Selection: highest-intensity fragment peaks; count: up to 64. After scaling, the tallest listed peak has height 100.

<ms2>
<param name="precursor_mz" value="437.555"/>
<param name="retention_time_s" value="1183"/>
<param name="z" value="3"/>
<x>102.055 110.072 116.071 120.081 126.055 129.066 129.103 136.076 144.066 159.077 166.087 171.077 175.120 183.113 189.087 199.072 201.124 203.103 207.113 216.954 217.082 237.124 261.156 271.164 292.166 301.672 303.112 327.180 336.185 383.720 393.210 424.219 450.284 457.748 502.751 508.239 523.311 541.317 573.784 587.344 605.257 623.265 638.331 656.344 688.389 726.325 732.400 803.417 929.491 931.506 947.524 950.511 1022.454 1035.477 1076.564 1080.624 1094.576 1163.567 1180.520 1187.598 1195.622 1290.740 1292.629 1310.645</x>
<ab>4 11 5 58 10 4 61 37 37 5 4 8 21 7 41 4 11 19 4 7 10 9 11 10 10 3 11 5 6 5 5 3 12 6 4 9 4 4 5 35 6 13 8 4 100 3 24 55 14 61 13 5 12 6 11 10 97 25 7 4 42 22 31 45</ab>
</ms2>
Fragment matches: y1 +F (166.09); y3 +RK (450.28); y4 +H (587.34); y5 +T (688.39); y6 +D (803.42); y7 +K (931.51); y8 +Y (1094.58); y9 +T (1195.62); b2 +DT (217.08); b4 +YK (508.24); b5 +D (623.27); y5-NH3++ (336.19); y6-H2O++ (393.21); y7-NH3++ (457.75); y8-H2O (1076.56); b2-H2O (199.07); b5-H2O (605.26); a2 (189.09); precursor (1310.65); internal YK (292.17); internal THRK (523.31); imm(H) (110.07); imm(F) (120.08); imm(Y) (136.08)
Possible sequences:
* DTYKDTHRKF: 99%
Modified residues: none
Intensity explained: 60%
Cleavages seen: 8 of 9
From protein: Intraflagellar transport protein 88 homolog (IFT88, Q13099)
Residues: 675-684
Neutral mass: 1309.643 Da
Order not shown by the fragments: R8-K9

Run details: Sampled organism(s): Homo sapiens. Sample details: extract: MHC class I immunoprecipitated peptides. The samples were not digested with a protease. Instrument for these spectra: orbitrap.